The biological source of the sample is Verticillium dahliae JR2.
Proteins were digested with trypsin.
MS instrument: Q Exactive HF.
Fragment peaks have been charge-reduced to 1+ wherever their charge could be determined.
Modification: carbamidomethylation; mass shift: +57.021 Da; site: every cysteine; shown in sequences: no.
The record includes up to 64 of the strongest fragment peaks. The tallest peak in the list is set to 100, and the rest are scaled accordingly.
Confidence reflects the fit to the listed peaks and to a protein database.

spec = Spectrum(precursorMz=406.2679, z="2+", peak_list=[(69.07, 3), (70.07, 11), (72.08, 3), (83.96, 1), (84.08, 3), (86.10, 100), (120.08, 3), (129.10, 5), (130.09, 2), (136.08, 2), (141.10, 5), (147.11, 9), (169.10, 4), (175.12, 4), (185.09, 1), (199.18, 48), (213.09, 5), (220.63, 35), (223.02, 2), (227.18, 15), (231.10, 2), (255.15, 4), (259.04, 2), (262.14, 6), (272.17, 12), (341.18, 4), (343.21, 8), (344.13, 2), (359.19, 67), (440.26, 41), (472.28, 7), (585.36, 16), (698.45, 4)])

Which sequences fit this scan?
IILLPDK (very high)

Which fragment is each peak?
147.11 → y1
262.14 → y2
359.19 → y3
472.28 → y4
585.36 → y5
698.45 → y6
227.18 → b2
129.10 → y1-H2O
130.09 → y1-NH3
341.18 → y3-H2O
199.18 → a2
185.09 → internal PD-CO
213.09 → internal PD
70.07 → immonium P
84.08 → immonium K-NH3
86.10 → immonium L/I

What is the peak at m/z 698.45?
Identity of m/z 698.45: y6 - the last 6 residues (ILLPDK), charge 1+.